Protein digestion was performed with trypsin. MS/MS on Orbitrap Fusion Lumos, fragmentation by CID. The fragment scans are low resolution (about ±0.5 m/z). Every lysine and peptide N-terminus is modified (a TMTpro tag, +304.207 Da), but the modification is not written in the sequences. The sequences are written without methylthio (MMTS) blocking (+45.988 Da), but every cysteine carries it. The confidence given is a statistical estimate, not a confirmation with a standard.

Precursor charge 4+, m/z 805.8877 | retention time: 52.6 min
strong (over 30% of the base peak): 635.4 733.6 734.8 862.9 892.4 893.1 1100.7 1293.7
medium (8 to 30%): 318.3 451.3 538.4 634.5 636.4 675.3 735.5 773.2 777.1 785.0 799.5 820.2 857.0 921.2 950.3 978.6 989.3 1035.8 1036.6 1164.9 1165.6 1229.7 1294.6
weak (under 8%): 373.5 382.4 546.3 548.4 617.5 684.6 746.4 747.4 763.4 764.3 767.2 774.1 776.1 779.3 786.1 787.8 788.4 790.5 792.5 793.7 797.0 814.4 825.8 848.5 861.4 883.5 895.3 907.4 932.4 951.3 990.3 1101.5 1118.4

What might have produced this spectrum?
1. GADEDDEKEWGDDEEEQPSK [99%]

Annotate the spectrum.
  451.3 y1
  538.4 y2
  635.4 y3
  318.3 y3++
  763.4 y4
  382.4 y4++
  548.4 b3
  792.5 b5
  907.4 b6
  1036.6 b7
  734.8 b8++
  799.5 b9++
  921.2 b11++
  978.6 b12++
  1035.8 b13++
  1100.7 b14++
  1164.9 b15++
  1229.7 b16++
  1293.7 b17++
  617.5 y3-H2O
  746.4 y4-NH3
  892.4 y5 or b10++
  636.4 y3 iso1

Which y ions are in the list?
y1, y2, y3 and y4.